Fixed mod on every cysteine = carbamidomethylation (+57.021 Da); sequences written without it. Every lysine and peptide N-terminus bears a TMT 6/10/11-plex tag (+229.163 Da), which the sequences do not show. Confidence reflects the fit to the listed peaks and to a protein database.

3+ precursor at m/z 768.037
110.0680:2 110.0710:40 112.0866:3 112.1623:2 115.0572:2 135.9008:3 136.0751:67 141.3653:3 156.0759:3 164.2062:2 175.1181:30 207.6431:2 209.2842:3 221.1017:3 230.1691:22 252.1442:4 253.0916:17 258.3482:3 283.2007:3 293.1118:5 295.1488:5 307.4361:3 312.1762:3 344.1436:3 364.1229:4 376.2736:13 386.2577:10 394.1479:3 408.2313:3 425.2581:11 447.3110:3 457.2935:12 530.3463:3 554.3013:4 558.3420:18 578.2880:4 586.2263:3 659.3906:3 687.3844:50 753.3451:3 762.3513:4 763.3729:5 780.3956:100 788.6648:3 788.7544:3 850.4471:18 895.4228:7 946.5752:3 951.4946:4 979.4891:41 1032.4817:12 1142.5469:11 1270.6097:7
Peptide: GVATEYEYQHDPEELHR, probability 0.99
Monoisotopic mass: 2301.0865 Da | Bonds covered: 14 of 16 | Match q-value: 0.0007 | Protein's organism: Chlamydomonas reinhardtii | Observed mass: 2301.089 Da | Stretches of unproven order: G1-V2, P12-E13
Peak annotations:
y1: 175.1181
y2: 312.1762
y3: 425.2581
y4: 554.3013
y6: 780.3956
y7: 895.4228
y8: 1032.4817
b2: 386.2577
b3: 457.2935
b4: 558.3420
b5: 687.3844
b6: 850.4471
b7: 979.4891
b8: 1142.5469
b9: 1270.6097
y2-NH3: 295.1488
y3-NH3: 408.2313
y6-NH3: 763.3729
a4: 530.3463
a5: 659.3906
a7: 951.4946
precursor-NH3^3: 762.3513
HD internal: 253.0916
EY internal: 293.1118
imm H: 110.0710
imm R-NH3: 112.0866
imm Y: 136.0751
intact tag: 230.1691

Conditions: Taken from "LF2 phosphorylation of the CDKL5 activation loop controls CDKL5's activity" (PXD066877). In terms of species, the sample is from Chlamydomonas reinhardtii. Flagella proteins separated by SDS-PAGE, in-gel trypsin digestion, TMT 6-plex labelling, high-pH reversed-phase fractionation (8 fractions) or Fe-NTA phosphopeptide enrichment; nanoLC C18 on Q Exactive Plus or Orbitrap Fusion. Sample details: method: TMT 6-plex, Q Exactive Plus. Digested with trypsin. Fragmentation | HCD.